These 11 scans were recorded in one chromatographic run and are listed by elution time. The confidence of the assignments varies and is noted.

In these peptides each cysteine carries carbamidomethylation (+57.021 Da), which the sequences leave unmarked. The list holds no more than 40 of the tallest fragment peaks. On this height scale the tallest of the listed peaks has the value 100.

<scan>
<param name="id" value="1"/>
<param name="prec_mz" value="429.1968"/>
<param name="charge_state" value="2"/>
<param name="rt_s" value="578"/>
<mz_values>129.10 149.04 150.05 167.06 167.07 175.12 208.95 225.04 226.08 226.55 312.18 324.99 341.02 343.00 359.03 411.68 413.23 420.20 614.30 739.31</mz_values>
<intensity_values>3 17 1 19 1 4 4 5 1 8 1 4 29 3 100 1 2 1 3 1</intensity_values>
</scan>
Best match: ENSNTHR - 0.80 / other - 0.20
Matched peaks: y1 (175.12), y5 (614.30), y3 (413.23), b2-H2O (226.08), y2 (312.18), precursor-H2O²⁺ (420.20)

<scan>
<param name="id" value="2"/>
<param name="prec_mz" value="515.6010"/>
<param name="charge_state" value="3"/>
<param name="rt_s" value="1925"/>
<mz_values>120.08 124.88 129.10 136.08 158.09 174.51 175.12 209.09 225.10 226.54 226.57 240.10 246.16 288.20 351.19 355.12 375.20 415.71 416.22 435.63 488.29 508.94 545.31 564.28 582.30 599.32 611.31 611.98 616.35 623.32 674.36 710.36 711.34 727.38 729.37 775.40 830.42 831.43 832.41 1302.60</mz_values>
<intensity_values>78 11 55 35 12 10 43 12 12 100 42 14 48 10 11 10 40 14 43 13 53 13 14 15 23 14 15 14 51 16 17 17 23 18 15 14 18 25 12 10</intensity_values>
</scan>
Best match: ITHETFAQQIEAR at M+1 - 0.99
Order taken from the database: I1-T5, A7-Q8
Matched peaks: F immonium (120.08), y4 (488.29), y5 (616.35), y2 (246.16), y1 (175.12), y3 (375.20), b6-H2O (711.34), b5 (582.30), y6-NH3 (727.38), b6 (729.37), b5-H2O (564.28), y5-NH3 (599.32), y1-NH3 (158.09)

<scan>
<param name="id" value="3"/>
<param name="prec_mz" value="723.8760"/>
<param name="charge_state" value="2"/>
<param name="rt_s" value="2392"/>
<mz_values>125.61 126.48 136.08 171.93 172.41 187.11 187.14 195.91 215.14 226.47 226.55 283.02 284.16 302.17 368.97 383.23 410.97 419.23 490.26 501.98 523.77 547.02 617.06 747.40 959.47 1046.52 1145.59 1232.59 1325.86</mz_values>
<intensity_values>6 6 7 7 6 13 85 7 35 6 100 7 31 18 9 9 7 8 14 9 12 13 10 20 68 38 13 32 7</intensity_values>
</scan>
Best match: TISVSPDGSLAASGGK - 0.90
Order taken from the database: T1-I2, P6-D7, G8-L10, A12-K16
Matched peaks: a2 (187.14), y11 (959.47), y12 (1046.52), b2 (215.14), y14 (1232.59), b3-H2O (284.16), y9 (747.40), b3 (302.17), y6 (490.26), y13 (1145.59), y2-NH3 (187.11), y12²⁺ (523.77), b4-H2O (383.23), y5 (419.23)

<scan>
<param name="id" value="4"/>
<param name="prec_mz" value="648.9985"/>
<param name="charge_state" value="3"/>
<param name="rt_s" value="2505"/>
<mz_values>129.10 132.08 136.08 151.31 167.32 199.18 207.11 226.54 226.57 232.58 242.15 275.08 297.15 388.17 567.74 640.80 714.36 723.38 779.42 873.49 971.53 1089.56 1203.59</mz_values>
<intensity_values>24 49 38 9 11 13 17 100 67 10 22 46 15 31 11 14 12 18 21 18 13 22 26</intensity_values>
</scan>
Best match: NCLIGAINSENGEANKIK - 0.90
Order taken from the database: N1-C2, I4-I7, S9-E10, N11-K18
Matched peaks: b2 (275.08), b3 (388.17), y11 (1203.59), y1-H2O (129.10), y10 (1089.56), internal IGA (242.15), y15²⁺ (779.42), y8 (873.49), y14-NH3²⁺ (714.36)

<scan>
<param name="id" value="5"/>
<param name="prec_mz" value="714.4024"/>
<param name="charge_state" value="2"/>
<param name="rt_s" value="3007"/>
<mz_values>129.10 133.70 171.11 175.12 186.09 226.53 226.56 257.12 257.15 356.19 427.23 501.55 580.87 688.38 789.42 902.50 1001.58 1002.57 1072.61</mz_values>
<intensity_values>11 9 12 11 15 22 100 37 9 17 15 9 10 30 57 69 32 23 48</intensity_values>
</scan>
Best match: AGQVAVITGAASGIGR - 0.90
Order taken from the database: A1-Q3, G9-G15
Matched peaks: y10 (902.50), y9 (789.42), y12 (1072.61), b3 (257.12), y11 (1001.58), y8 (688.38), b4 (356.19), internal GQ (186.09), b5 (427.23), internal VA (171.11), y1 (175.12)

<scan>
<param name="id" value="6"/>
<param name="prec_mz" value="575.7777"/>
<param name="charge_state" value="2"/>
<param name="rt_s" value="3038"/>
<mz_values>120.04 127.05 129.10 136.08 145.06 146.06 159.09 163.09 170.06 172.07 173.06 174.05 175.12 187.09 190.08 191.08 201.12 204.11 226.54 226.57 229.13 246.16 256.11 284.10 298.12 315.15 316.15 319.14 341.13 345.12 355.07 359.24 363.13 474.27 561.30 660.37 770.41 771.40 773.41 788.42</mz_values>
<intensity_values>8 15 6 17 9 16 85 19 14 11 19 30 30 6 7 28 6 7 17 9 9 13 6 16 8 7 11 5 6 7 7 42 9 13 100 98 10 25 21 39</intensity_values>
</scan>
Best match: GDWMVSEVAR at M+1 - 0.90
Order taken from the database: G1-D2, W3-M4, E7-V8
Matched peaks: y5 (561.30), y6 (660.37), W immonium (159.09), y1 (175.12), b2 (173.06), y2 (246.16), y4 (474.27), internal VSE (316.15), a2 (145.06), y2-NH3 (229.13), b3-H2O (341.13)

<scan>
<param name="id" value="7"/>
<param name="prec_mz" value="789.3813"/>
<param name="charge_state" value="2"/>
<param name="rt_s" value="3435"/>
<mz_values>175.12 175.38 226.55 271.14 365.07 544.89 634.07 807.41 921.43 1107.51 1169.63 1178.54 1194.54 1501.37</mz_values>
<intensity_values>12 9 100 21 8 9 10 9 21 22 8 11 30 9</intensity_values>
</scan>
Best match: VGNLSWNTTDDSLR - 0.90
Order taken from the database: V1-N3, N7-L13
Matched peaks: y10 (1194.54), y9 (1107.51), y8 (921.43), b3 (271.14), y1 (175.12)

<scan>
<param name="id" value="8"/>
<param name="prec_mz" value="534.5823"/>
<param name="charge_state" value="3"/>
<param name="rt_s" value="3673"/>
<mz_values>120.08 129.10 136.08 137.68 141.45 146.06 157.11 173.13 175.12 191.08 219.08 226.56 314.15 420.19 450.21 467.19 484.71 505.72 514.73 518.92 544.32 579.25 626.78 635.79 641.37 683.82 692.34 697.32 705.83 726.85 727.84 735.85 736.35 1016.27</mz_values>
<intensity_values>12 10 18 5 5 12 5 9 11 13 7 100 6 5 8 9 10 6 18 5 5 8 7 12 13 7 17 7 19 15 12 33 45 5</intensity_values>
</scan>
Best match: MSLIEEGYPQQIR + a calcium ion in place of two protons (+37.947 Da) (site open) - 0.90
Matched peaks: y12²⁺ M+1 (736.35), y12²⁺ (735.85), y8²⁺ (514.73), Y immonium (136.08), y11²⁺ (692.34), y12-H2O²⁺ (726.85), a2 (191.08), y5 (641.37), y10²⁺ (635.79), y1 (175.12), y9²⁺ (579.25), b2 (219.08), y11-NH3²⁺ (683.82), y10-H2O²⁺ (626.78), y8-H2O²⁺ (505.72), b3-H2O (314.15), y1-H2O (157.11), y4 (544.32)

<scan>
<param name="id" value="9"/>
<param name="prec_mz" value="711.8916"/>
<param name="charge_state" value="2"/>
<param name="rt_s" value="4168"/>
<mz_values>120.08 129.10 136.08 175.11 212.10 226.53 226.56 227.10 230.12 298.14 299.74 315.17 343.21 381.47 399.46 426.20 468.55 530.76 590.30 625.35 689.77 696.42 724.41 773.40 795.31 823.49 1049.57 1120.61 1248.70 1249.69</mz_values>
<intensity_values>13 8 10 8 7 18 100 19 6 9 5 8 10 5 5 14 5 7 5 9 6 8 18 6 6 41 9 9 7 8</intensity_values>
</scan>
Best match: GFIIGHVVPEAQVG - 0.90
Order taken from the database: G1-H6, P9-E10, V13-G14
Matched peaks: b8 (823.49), b7 (724.41), internal PEAQ (426.20), F immonium (120.08), b6 (625.35), b10 (1049.57), b11 (1120.61), internal PEA (298.14), a7 (696.42), y2 (175.11)

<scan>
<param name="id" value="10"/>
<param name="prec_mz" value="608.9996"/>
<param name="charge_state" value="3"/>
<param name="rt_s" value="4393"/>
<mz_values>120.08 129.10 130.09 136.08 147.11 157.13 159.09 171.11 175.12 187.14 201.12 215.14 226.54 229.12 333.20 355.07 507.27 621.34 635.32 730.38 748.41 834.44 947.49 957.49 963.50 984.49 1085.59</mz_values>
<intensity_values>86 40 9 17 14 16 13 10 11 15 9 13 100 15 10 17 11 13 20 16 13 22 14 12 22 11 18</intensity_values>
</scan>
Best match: VGHVNQIIEGGVDLFAR at M+1 - 0.90
Order taken from the database: V1-N5, G10-V12, D13-A16
Matched peaks: F immonium (120.08), a2 (129.10), y8 (834.44), y9 (963.50), b6 (635.32), internal DL (229.12), y5 (621.34), b7 (748.41), y1 (175.12), b5 (507.27), internal DL-CO (201.12)

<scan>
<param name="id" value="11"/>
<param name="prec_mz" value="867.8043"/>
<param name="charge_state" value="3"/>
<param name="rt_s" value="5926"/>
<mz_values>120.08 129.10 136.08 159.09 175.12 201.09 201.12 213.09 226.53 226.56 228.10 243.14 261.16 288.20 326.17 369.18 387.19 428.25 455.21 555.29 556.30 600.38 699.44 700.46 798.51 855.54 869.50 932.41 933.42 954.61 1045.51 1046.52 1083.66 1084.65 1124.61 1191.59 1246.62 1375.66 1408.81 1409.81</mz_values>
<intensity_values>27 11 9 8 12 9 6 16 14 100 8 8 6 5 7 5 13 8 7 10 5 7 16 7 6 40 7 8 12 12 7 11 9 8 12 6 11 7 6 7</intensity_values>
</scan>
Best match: TGLDISVTQEFPDLEVGVVQLALR at M+2 - 0.85 / other - 0.15
Order taken from the database: T1-D4, I5-F11, P12-L14, Q20-A22
Matched peaks: y8 (855.54), F immonium (120.08), y6 (699.44), b4 (387.19), y9 (954.61), y1 (175.12), y10 (1083.66), internal PDLE (455.21), y5 (600.38), internal PDL (326.17), y13 M+1 (1409.81), y13 (1408.81), y7 (798.51), b11 (1191.59), y2 (288.20), b4-H2O (369.18)

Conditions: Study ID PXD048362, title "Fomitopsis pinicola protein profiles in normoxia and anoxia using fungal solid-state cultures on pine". Sample organism: Fomitopsis pinicola. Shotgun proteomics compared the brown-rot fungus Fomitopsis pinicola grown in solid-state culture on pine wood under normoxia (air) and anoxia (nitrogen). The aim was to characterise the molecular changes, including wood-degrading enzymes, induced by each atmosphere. Protein digestion was performed with trypsin. The mass spectrometer used for acquisition was Orbitrap Exploris 480.